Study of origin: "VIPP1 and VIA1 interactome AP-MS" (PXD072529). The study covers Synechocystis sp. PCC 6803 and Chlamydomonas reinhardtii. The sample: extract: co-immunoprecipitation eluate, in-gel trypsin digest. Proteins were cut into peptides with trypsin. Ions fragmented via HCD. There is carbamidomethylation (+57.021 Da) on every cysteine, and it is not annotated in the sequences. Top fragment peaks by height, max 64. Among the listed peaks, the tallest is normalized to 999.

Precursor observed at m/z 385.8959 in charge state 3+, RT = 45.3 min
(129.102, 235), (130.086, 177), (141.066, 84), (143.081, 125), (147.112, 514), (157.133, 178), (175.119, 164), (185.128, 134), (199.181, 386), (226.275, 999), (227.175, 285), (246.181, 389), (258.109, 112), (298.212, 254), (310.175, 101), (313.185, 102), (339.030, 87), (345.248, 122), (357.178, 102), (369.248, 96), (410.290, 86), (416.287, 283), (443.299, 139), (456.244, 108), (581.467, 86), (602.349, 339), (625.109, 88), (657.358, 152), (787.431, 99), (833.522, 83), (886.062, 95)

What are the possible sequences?
LLAAGQGEAVVK, probability 99%

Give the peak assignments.
| m/z | ion |
|---|---|
| 129.102 | y1-18 |
| 130.086 | y1-17 |
| 143.081 | AA internal |
| 147.112 | y1 |
| 157.133 | LA-28 internal |
| 185.128 | LA internal |
| 199.181 | a2 |
| 227.175 | b2 |
| 246.181 | y2 |
| 258.109 | GEA internal |
| 298.212 | b3 |
| 313.185 | LAAG internal |
| 345.248 | y3 |
| 357.178 | GEAV internal |
| 369.248 | b4 |
| 416.287 | y4 |
| 602.349 | y6 |
| 787.431 | y8 |

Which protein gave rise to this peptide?
TROVE domain-containing protein (CHLRE_17g726850v5, A0A2K3CQP7, Chlamydomonas reinhardtii), residues 83 to 94; number of other genes with the same peptide: 2.

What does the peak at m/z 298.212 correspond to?
The identity of the m/z 298.212 peak is b3: the first 3 residues (LLA), charge 1+.

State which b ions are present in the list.
b2, b3 and b4.